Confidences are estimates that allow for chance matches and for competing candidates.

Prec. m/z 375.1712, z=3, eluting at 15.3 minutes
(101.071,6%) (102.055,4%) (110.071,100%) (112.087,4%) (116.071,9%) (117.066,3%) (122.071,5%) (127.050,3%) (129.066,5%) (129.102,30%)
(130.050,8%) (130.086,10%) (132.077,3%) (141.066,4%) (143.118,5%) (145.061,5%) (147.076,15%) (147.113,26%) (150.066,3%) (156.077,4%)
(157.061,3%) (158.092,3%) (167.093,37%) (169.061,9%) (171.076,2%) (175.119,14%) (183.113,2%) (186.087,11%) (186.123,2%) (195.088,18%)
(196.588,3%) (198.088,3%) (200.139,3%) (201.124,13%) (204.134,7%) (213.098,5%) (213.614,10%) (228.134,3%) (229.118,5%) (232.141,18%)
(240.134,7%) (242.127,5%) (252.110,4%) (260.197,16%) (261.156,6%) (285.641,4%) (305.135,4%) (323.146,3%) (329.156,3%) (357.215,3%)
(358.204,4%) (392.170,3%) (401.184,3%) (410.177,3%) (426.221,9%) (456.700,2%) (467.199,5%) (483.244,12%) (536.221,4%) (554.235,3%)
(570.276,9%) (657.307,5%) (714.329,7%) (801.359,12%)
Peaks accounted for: 175.119 -> y(1) | 232.141 -> y(2) | 426.221 -> y(3) | 213.614 -> y(3)^2 | 483.244 -> y(4) | 242.127 -> y(4)^2 | 570.276 -> y(5) | 285.641 -> y(5)^2 | 657.307 -> y(6) | 329.156 -> y(6)^2 | 714.329 -> y(7) | 801.359 -> y(8) | 401.184 -> y(8)^2 | 195.088 -> b(2) | 323.146 -> b(3) | 410.177 -> b(4) | 467.199 -> b(5) | 554.235 -> b(6) | 158.092 -> y(1)-NH3 | 456.700 -> y(9)-NH3^2 | 305.135 -> b(3)-H2O | 392.170 -> b(4)-H2O | 196.588 -> b(4)-H2O^2 | 536.221 -> b(6)-H2O | 167.093 -> a(2) | 117.066 -> internal SG-CO | 127.050 -> internal SG-H2O | 145.061 -> internal SG | 186.087 -> internal GQ | 252.110 -> internal GH[+57.0215] | 101.071 -> imm. Q | 110.071 -> imm. H | 112.087 -> imm. R-NH3
Proposed peptide: HGQSGSSGH[+57.0215]GR
Probability correct: 90%
Chemical formula: C42H66N20O17 | Calculated mass: 1122.4915 Da | Mass error: +0.3 ppm | Matched intensity: 60% | Bond coverage: 9 of 10 | Protein: Filaggrin-2 (FLG2, Q5D862) | Location: 2208-2218 | Protein's organism: Homo sapiens | Order not fixed by the main ion series: H1-G2

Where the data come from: Sample origin: Homo sapiens. Sample details: material: skin stratum corneum (tape strip); clinical group: actinic keratosis lesion. Cleaved with trypsin. The measurements used Q Exactive as the mass spectrometer and HCD for fragmentation.